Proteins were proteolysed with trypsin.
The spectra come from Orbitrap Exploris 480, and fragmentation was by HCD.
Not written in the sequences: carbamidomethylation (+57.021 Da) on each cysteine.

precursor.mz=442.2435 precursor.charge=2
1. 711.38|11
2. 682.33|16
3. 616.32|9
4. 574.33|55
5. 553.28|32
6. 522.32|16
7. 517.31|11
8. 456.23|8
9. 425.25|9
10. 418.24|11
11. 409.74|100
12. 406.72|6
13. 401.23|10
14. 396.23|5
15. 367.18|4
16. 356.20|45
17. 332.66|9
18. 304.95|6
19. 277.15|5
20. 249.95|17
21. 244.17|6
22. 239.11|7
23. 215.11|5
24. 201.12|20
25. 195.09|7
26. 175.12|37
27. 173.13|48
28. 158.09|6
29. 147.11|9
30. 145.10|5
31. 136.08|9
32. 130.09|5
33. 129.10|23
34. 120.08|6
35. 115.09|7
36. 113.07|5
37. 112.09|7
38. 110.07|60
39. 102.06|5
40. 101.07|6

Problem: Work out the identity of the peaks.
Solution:
110.07	imm. H
112.09	imm. R-NH3
145.10	a2
158.09	y1-NH3
175.12	y1
215.11	y2-NH3
356.20	y7(2+)
406.72	y8(2+)
418.24	y4
517.31	y5
574.33	y6

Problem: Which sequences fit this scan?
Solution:
* ATHGVVSGR | near certain

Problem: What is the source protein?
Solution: Uncharacterized protein (A0A8R1WHV7), residues 351 to 359.

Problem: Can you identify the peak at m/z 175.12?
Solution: mz=175.12; ion=y1; description=the last residue (R), charge 1+

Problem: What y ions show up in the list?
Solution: y1, y4, y5, y6, y7 and y8.